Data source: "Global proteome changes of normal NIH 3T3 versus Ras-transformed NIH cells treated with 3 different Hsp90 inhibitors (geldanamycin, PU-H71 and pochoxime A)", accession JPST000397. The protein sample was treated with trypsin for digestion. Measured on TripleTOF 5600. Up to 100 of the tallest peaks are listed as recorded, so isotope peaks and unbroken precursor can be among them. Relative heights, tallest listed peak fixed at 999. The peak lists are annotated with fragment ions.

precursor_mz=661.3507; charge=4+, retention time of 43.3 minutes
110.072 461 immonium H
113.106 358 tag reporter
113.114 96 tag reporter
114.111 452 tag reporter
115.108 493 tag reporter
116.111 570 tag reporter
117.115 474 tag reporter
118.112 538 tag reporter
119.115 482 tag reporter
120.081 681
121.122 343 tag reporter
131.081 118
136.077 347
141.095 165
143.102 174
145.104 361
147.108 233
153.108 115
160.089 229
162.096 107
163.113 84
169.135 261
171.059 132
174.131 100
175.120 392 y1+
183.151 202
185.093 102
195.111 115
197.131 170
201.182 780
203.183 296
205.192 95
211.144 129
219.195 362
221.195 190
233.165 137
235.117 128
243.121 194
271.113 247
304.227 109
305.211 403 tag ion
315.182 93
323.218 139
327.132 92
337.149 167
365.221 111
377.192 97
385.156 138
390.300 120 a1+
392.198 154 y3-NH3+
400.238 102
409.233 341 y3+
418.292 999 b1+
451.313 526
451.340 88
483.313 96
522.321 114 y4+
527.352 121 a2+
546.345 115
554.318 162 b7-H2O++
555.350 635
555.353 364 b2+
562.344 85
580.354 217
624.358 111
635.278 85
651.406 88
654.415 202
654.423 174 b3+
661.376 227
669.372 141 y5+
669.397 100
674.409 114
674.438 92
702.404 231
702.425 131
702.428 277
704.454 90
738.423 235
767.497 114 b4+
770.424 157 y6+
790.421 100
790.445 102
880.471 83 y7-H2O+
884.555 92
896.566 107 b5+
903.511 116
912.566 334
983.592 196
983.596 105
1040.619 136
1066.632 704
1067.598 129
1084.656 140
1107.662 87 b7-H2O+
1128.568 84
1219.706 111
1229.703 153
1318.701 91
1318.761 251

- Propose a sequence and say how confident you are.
  [iTRAQ8plex]-IHVIEQTEFIDDQTFLPHR - near certain

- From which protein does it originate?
  Rho GTPase-activating protein 5 (Arhgap5, P97393), residues 90 to 108.

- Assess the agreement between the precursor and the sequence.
  Error in ppm: -2.7 (calculated m/z 661.3525).